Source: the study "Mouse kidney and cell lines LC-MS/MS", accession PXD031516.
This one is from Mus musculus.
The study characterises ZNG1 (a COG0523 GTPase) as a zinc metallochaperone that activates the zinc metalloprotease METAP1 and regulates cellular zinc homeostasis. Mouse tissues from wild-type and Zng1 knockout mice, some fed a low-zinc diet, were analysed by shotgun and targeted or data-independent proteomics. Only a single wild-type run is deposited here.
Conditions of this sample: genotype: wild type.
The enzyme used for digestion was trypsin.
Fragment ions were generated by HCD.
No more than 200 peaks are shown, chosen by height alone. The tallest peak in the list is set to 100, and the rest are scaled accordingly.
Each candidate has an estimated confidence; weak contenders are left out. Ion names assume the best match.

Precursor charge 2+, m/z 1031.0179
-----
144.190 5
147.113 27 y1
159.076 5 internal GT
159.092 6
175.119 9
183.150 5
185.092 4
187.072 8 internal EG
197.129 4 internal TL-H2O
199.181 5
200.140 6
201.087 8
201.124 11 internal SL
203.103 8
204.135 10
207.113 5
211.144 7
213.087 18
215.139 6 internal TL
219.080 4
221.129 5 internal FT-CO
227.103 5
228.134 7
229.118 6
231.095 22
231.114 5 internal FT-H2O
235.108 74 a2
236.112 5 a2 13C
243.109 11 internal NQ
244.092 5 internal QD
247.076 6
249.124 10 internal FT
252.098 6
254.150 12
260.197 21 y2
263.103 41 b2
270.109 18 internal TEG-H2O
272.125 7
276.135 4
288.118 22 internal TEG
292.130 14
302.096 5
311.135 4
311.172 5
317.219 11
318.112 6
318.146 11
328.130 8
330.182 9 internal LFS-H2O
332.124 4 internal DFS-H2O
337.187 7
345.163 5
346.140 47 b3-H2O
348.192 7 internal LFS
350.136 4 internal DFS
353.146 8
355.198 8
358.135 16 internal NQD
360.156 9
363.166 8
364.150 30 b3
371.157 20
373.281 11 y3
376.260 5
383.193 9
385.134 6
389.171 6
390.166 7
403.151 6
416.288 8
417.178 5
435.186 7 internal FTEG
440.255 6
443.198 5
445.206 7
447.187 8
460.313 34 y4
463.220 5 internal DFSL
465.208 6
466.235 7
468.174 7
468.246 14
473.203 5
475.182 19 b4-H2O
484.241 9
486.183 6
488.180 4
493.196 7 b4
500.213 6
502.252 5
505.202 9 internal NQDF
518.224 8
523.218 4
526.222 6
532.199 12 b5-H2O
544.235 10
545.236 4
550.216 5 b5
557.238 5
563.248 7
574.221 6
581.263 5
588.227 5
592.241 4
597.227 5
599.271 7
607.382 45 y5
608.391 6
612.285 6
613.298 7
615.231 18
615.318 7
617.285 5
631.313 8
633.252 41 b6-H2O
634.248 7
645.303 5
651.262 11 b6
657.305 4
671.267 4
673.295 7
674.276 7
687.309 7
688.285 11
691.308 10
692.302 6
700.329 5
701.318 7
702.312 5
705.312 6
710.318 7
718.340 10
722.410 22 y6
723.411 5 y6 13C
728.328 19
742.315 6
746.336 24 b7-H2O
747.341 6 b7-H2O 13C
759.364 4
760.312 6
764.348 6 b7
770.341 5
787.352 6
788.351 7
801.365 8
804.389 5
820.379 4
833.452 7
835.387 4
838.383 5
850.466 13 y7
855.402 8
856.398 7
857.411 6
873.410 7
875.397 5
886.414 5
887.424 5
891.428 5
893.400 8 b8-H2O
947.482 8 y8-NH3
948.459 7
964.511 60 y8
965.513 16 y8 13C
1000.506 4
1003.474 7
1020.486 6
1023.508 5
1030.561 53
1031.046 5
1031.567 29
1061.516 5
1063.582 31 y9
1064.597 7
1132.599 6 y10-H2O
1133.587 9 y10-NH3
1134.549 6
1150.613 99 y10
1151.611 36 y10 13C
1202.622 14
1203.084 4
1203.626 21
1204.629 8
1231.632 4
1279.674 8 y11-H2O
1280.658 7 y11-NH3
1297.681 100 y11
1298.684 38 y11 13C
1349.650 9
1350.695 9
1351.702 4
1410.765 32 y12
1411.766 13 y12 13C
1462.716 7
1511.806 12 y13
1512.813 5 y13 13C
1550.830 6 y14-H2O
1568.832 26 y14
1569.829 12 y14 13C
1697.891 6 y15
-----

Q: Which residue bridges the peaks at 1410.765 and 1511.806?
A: The difference is 101.041, which corresponds to threonine (T), residue mass 101.048.

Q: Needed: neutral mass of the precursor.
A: It is 2060.021 Da, since (m/z − 1.00728) × 2 gives that value.

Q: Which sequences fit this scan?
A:
  DFTEGTLFSVNQDFSLIK - very high, 99%

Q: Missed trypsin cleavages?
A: No missed cleavages.